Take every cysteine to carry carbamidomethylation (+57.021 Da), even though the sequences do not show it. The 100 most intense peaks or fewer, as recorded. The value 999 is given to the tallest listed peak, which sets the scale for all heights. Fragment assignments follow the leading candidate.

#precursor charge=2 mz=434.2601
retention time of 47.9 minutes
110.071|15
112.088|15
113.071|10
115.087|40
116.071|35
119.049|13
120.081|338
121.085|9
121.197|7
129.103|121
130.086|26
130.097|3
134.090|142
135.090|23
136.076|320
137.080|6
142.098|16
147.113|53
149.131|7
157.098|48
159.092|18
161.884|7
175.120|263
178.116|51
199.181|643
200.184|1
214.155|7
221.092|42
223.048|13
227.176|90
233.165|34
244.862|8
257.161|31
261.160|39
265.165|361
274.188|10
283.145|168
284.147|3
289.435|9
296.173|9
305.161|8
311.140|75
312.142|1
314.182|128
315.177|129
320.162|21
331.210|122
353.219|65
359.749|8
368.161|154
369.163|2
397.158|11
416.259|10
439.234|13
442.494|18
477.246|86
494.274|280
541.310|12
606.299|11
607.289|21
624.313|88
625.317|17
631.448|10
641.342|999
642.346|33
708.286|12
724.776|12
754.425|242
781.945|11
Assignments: {"175.120": "y1 +R", "274.188": "y2 +V", "331.210": "y3 +G", "494.274": "y4 +Y", "641.342": "y5 +F", "754.425": "y6 +I", "227.176": "b2 +II", "257.161": "y2-NH3", "314.182": "y3-NH3", "477.246": "y4-NH3", "624.313": "y5-NH3", "199.181": "a2", "129.103": "int(GV-CO)", "157.098": "int(GV)", "221.092": "int(YG)", "233.165": "int(IF-CO)", "261.160": "int(IF)", "283.145": "int(FY-CO)", "311.140": "int(FY)", "320.162": "int(YGV)", "368.161": "int(FYG)", "112.088": "Imm-R-NH3", "120.081": "Imm-F", "136.076": "Imm-Y", "121.085": "Imm-F iso1", "137.080": "Imm-Y iso1", "200.184": "a2 iso1", "284.147": "int(FY-CO) iso1", "312.142": "int(FY) iso1", "369.163": "int(FYG) iso1", "625.317": "y5-NH3 iso1", "642.346": "y5 iso1"}
Interpretation: IIFYGVR - secure
Molecular formula: C43H66N10O9; Calculated monoisotopic mass: 866.5014 Da; Precursor mass error: +4.9 ppm; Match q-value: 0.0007; Precursor neutral mass: 866.506 Da

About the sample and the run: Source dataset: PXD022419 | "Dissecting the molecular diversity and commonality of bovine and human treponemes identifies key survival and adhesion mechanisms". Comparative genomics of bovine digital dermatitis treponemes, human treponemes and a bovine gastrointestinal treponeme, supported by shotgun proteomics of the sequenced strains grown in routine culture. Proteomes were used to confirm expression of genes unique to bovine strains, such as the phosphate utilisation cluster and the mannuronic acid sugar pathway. Sample details: organism: Treponema sp. T19; material: cell pellet. Digestion protease: trypsin. Spectra from Q Exactive.